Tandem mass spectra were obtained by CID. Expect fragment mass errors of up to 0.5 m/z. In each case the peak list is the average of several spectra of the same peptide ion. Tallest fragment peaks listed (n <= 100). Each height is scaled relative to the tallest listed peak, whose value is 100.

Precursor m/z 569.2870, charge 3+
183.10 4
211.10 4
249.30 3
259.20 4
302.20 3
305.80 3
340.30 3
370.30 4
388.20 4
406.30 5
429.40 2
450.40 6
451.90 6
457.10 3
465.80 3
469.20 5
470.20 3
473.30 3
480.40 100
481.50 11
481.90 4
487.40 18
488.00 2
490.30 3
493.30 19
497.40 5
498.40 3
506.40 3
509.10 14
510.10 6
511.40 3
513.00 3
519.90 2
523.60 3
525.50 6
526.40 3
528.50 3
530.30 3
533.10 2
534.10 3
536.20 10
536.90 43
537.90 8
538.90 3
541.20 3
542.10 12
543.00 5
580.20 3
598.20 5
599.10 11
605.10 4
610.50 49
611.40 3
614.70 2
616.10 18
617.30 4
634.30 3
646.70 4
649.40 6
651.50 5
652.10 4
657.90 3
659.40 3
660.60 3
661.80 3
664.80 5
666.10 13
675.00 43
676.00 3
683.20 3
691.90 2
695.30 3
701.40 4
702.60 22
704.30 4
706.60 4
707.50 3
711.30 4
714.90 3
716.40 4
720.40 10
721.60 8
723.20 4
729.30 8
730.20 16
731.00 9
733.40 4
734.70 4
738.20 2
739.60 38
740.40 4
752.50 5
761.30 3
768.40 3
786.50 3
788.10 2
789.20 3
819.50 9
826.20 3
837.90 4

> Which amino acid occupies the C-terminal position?
Arginine, written R.

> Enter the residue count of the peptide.
14 amino acid residues.

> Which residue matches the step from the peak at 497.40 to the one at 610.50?
The spacing comes out at 113.10. That corresponds to leucine or isoleucine (L/I), residue mass 113.08.

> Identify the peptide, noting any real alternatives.
- EVEEM[Oxidation]IGYEIPKPR (prob. 99%)

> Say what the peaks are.
- 480.40: y8++
- 610.50: y5
- 536.90: y9++
- 675.00: y11++
- 739.60: y6
- 487.40: b4
- 666.10: y11-H2O++
- 729.30: b6-H2O
- 497.40: y4
- 740.40: y6 iso1
- 634.30: b5
- 611.40: y5 iso1

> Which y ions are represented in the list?
y4, y5, y6, y8, y9 and y11.

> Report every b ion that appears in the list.
b4 and b5.